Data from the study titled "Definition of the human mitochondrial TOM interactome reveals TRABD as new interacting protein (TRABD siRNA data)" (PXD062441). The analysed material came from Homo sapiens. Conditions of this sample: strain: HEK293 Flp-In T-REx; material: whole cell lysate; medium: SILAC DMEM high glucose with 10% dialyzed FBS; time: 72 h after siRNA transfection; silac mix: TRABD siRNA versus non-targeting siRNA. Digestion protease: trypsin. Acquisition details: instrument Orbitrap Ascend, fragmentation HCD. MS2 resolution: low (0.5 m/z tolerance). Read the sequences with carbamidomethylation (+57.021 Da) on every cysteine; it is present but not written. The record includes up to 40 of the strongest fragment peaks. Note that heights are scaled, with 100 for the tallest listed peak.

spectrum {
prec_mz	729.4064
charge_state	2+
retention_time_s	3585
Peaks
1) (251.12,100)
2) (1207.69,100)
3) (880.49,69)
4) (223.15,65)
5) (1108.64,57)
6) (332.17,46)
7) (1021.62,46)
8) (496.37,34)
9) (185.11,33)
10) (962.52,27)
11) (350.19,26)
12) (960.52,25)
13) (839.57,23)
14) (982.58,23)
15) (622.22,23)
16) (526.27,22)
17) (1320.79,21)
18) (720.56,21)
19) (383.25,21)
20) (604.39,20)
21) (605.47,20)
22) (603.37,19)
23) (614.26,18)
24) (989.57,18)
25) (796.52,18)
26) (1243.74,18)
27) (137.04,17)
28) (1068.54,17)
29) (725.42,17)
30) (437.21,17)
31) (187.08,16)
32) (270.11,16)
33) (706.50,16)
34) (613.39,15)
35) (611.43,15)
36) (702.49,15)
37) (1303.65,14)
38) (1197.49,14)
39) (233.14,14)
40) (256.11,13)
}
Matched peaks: 270.11 [y2]; 383.25 [y3]; 496.37 [y4]; 611.43 [y5]; 1021.62 [y9]; 1108.64 [y10]; 1207.69 [y11]; 604.39 [y11 2+]; 1320.79 [y12]; 251.12 [b2]; 350.19 [b3]; 437.21 [b4]; 962.52 [b9]; 1303.65 [b12]; 706.50 [y6-H2O]; 233.14 [b2-H2O]; 223.15 [a2]; 332.17 [b3-H2O or b6 2+]; 720.56 [parent-H2O 2+]
Interpretation: HLVSPEALDLLDK(+8.01), confident, 99%
Modifications: a heavy SILAC label on K13; Formula: C59[13C]6H108N14[15N]2O21; Calculated monoisotopic mass: 1456.8017 Da; Error: -2.4 ppm; Explained intensity: 60%; Bonds covered: 9 of 12; Organism: Homo sapiens